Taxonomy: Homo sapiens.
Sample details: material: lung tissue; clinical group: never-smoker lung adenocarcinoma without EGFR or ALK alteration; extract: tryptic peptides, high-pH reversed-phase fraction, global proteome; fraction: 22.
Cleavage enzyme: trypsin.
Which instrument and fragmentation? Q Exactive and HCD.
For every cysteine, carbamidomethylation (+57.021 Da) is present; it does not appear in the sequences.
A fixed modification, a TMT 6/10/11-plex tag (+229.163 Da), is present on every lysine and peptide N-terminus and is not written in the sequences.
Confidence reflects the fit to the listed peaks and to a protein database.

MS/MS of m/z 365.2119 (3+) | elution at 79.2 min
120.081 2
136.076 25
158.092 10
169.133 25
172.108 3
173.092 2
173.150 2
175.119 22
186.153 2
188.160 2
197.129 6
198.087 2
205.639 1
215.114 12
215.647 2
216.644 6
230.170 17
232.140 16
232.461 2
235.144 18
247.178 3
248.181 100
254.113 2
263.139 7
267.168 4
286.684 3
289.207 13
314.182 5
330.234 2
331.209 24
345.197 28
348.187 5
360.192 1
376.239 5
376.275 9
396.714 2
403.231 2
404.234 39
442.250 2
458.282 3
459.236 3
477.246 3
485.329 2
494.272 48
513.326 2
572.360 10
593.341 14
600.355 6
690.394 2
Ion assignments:
175.119,y1 +R
232.140,y2 +G
331.209,y3 +V
494.272,y4 +Y
593.341,y5 +V
690.394,y6 +P
404.234,b2 +SS
600.355,b4 +PV
158.092,y1-NH3
215.114,y2-NH3
314.182,y3-NH3
477.246,y4-NH3
289.207,a1
376.239,a2
572.360,a4
169.133,int(PV-CO)
197.129,int(PV)
235.144,int(VY-CO)
263.139,int(VY)
360.192,int(PVY)
136.076,Y immonium
230.170,tag ion
Possible peptides:
#1 SSPVYVGR (near certain)
Elemental formula: C46[13C]4H81N12[15N]O14; Precursor error: +0.8 ppm; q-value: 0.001; Protein match: Protein-glutamine gamma-glutamyltransferase 2 (TGM2, P21980); Residues: 215-222; Order not fixed by the main ion series: S1-S2